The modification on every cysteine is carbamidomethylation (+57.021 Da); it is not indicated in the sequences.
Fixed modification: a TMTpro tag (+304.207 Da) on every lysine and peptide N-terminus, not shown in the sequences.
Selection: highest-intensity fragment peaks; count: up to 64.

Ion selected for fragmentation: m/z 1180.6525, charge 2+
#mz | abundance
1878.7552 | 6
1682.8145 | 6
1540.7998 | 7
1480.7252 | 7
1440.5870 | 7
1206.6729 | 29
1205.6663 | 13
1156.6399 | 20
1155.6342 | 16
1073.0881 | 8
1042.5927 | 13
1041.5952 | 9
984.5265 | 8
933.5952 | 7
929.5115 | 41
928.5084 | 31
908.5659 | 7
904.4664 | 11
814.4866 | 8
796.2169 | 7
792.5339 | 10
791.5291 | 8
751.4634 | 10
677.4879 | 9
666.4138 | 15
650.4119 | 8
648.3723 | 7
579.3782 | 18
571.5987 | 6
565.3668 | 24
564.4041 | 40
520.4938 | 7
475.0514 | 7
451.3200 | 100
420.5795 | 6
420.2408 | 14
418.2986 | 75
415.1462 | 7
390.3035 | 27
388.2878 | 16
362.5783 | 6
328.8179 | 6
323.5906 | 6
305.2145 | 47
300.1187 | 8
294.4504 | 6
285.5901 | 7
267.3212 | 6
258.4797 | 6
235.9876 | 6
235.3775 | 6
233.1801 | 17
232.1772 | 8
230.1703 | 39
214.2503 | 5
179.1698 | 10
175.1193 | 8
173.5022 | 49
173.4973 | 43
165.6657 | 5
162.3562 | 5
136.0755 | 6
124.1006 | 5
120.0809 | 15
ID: LFTFDLNPSDDNILK - near certain
Elemental formula: C96[13C]14H172N20[15N]4O32 | Theoretical neutral mass: 2359.2921 Da | Intensity explained: 46% | Bonds covered: 10 of 14 | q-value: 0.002
Ions assigned: y1 (451.3200), y2 (564.4041), y3 (677.4879), y4 (791.5291), y8 (1205.6663), b1 (418.2986), b2 (565.3668), b3 (666.4138), b5 (928.5084), b6 (1041.5952), b7 (1155.6342), a1 (390.3035), PSD internal (300.1187), PSDD internal (415.1462), immonium F (120.0809), intact tag (305.2145), b7 13C (1156.6399)
Likely interfering peptide: DINQEVYNFLATAGAK, charge 2, m/z 1181.65; its peaks: y3 (579.3782), y4 (650.4119), y5 (751.4634), b5 (904.4664), b10 (1540.7998)

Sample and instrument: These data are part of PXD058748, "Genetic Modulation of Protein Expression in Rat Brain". This sample is of Rattus norvegicus origin. The sample: material: whole brain. The proteins underwent trypsin digestion. The instrument was Orbitrap Fusion, and the fragmentation method was HCD.